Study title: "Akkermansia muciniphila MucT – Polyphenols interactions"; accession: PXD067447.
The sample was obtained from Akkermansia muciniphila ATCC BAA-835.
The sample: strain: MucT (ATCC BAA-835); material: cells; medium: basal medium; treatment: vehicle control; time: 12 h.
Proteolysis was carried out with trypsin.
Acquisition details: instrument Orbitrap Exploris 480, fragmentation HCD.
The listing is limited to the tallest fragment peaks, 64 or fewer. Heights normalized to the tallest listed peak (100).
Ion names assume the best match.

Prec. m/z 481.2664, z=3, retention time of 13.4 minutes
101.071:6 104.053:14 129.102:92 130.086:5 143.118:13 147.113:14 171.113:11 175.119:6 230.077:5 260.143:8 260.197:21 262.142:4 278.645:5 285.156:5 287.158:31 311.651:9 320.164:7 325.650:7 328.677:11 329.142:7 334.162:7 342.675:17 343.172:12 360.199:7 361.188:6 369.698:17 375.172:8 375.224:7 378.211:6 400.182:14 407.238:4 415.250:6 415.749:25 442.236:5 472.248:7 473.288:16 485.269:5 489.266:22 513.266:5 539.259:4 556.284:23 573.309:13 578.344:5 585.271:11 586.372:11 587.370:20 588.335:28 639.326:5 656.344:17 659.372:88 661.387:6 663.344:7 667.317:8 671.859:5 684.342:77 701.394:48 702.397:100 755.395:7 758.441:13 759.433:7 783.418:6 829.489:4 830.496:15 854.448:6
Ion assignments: 147.113 y1, 260.197 y2, 375.224 y3, 489.266 y4, 588.335 y5, 659.372 y6, 758.441 y7, 671.859 y12(2+), 171.113 b2, 442.236 b4, 556.284 b5, 278.645 b5(2+), 684.342 b6, 342.675 b6(2+), 783.418 b7, 854.448 b8, 129.102 y1-H2O, 130.086 y1-NH3, 663.344 y12-NH3(2+), 539.259 b5-NH3, 667.317 b6-NH3, 334.162 b6-NH3(2+), 143.118 a2, 656.344 a6, 285.156 int AVN, 343.172 int ARD, 400.182 int AVND, 101.071 imm. Q
Assignment: VARDNQVAVNDLK, probability 99%
Theoretical neutral mass: 1440.7685 Da
Precursor error: +6.2 ppm
Share of listed intensity explained: 53%
Backbone bonds with an ion: 11 of 12
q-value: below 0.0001
Protein: Peptidoglycan-binding LysM (Amuc_0657, B2UPV9)
Location: 165-177
Taxon: Akkermansia muciniphila
Stretches of unproven order: R3-D4
Further peaks fit a co-eluting peptide: MKDIINAR [z=2] - 175.119 y1, 260.143 b2, 360.199 y3, 375.172 b3, 701.394 y6, 829.489 y7